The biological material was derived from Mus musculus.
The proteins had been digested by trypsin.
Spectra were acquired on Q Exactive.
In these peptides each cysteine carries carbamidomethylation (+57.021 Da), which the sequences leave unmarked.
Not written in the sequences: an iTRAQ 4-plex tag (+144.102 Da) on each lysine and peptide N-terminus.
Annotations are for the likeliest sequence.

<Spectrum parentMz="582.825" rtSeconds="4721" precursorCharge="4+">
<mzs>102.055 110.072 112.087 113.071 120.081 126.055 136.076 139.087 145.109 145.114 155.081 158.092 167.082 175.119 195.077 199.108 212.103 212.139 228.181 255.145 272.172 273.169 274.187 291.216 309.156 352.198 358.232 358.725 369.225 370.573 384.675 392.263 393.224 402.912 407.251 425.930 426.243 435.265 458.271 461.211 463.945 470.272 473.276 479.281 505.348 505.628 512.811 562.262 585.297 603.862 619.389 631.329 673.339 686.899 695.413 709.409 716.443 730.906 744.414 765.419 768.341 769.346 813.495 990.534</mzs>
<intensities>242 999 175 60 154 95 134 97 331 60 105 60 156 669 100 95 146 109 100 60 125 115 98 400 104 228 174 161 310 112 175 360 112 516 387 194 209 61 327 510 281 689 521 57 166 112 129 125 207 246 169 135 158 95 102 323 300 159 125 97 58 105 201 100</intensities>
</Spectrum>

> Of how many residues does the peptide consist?
The peptide is 17 residues long.

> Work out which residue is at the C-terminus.
K, lysine.

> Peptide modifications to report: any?
Yes: phosphorylation on S9.

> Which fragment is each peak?
y1 = 291.216; y2 = 392.263; y3 = 505.348; y4 = 619.389; y5 = 716.443; y5^2 = 358.725; y6 = 813.495; y6^2 = 407.251; b2 = 358.232; b7^2 = 512.811; y1-17 = 274.187; b9-98^2 = 603.862; b11-98^2 = 709.409; int(PNP) = 309.156; E immonium = 102.055; R-17 immonium = 112.087; intact tag = 145.109

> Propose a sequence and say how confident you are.
GRPPAEKLS[Phospho]PNPPNLTK
Probability correct: 99%
Other possibilities: none

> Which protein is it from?
SWI/SNF-related matrix-associated actin-dependent regulator of chromatin subfamily A member 4 (Smarca4, Q3TKT4), residues 1411 to 1427.

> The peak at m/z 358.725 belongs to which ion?
Peak at m/z 358.725, assigned y5^2: the last 5 residues (PNLTK), charge 2+.

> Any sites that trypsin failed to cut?
Total missed: 1 (after K7).

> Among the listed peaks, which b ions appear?
b2 and b7.